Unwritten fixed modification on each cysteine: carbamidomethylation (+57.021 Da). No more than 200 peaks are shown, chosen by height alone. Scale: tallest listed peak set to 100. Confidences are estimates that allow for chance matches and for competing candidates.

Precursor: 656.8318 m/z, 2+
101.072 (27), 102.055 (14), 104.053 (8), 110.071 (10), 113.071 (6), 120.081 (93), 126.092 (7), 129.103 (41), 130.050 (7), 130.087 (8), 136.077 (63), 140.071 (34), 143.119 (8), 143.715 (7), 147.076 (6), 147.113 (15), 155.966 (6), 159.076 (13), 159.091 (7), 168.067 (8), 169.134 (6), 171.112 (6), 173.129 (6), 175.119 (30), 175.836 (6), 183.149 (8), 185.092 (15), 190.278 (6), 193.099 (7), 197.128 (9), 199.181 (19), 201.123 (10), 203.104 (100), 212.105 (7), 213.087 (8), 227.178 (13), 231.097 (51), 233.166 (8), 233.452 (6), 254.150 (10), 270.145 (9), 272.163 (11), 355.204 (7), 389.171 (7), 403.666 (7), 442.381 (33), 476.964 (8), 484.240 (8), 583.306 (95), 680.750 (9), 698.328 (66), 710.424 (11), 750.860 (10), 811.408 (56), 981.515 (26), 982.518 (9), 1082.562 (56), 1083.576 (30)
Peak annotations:
- 175.119: y1+
- 583.306: y4+
- 698.328: y5+
- 811.408: y6+
- 981.515: y8+
- 1082.562: y9+
- 231.097: b2+
- 389.171: b4+
- 213.087: b2-H2O+
- 484.240: b5-H2O+
- 203.104: a2+
- 143.119: int(GL-CO)
- 159.076: int(TG)
- 171.112: int(GL)
- 199.181: int(LL-CO)
- 227.178: int(LL)
- 254.150: int(TGL-H2O)
- 272.163: int(TGL)
- 102.055: imm E
- 120.081: imm F
- 982.518: y8+ M+1
Top candidate: TETGLLDFFNR
Certainty: 99%
Mods: none
Molecular formula: C59H89N15O19
Precursor mass error: +2.4 ppm
Share of listed intensity explained: 59%
Bonds covered: 7 of 10
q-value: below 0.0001

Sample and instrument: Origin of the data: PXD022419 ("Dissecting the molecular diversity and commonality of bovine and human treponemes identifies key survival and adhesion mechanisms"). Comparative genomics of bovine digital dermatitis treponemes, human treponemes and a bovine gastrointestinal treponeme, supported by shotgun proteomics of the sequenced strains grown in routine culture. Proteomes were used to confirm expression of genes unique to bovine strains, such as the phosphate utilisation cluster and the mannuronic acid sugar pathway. Sample details: material: cell pellet. Digestion enzyme: trypsin. The mass spectrometer was Q Exactive.